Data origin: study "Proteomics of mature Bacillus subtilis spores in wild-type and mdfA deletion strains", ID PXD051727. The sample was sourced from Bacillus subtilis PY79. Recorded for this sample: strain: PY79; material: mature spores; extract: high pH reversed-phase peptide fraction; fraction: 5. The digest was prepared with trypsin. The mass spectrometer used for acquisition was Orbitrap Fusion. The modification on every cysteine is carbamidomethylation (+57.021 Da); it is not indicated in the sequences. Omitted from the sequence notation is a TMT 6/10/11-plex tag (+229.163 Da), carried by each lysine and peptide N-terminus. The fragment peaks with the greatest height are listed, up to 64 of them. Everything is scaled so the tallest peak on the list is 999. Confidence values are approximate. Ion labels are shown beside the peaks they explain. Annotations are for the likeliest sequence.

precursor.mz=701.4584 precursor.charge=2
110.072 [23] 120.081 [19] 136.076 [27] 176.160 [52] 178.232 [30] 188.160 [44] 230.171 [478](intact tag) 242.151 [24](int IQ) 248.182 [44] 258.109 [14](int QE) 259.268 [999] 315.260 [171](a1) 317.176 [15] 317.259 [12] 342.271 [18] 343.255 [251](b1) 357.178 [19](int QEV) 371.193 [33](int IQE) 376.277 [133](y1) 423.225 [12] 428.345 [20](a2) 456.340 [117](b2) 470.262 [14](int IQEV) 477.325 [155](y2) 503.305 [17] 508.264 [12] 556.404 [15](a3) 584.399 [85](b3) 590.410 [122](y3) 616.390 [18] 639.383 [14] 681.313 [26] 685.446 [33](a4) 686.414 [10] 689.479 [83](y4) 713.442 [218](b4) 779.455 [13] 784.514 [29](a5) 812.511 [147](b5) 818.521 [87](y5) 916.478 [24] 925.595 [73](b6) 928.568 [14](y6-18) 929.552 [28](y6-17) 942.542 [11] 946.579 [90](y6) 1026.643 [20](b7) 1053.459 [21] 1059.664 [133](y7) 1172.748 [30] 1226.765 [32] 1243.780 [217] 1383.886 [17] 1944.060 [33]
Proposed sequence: IIQEVITK
How sure: high
Modified residues: only the fixed ones
Chemical formula: C59[13C]8H118N12[15N]2O17
Theoretical neutral mass: 1400.9008 Da
Precursor mass error: +1.0 ppm
Explained intensity: 59%
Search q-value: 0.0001
Protein's organism: Bacillus subtilis
Measured neutral mass: 1400.902 Da